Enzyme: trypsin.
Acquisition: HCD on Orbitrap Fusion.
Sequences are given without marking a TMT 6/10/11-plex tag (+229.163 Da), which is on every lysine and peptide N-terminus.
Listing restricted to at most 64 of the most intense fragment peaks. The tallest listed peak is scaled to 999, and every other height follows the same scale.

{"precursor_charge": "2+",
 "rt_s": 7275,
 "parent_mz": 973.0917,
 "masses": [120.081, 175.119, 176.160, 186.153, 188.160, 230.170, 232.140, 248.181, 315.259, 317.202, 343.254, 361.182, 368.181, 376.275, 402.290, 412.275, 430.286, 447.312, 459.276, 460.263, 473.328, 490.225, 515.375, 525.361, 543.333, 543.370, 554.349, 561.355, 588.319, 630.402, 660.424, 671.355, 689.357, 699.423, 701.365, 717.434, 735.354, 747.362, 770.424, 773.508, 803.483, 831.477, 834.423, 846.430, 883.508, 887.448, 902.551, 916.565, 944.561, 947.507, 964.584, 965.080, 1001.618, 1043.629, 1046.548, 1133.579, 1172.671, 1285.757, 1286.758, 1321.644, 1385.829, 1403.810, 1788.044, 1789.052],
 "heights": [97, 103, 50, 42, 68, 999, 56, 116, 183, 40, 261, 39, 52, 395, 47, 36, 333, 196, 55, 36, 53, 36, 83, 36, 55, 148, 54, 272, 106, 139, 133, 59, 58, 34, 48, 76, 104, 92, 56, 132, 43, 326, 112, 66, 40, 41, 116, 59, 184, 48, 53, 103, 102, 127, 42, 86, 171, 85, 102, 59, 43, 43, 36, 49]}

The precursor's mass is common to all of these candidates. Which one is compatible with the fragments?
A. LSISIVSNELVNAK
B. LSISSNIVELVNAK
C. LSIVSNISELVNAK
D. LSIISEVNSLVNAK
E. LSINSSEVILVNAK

Option B. Count the b and y ions that match: 13 for A, 17 for B, 12 for C, 10 for D and 11 for E.

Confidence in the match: confident
Marked peaks:
- y1, 376.275
- y2, 447.312
- y3, 561.355
- y4, 660.424
- y5, 773.508
- y6, 902.551
- y7, 1001.618
- b1, 343.254
- b2, 430.286
- b3, 543.370
- b4, 630.402
- b5, 717.434
- b6, 831.477
- b7, 944.561
- b8, 1043.629
- b9, 1172.671
- b10, 1285.757
- b2-H2O, 412.275
- b3-H2O, 525.361
- b5-H2O, 699.423
- a1, 315.259
- a2, 402.290
- a3, 515.375
- a6, 803.483
- a7, 916.565
- precursor-NH3^2, 964.584
- whole tag, 230.170
- precursor-NH3^2 13C, 965.080
- b10 13C, 1286.758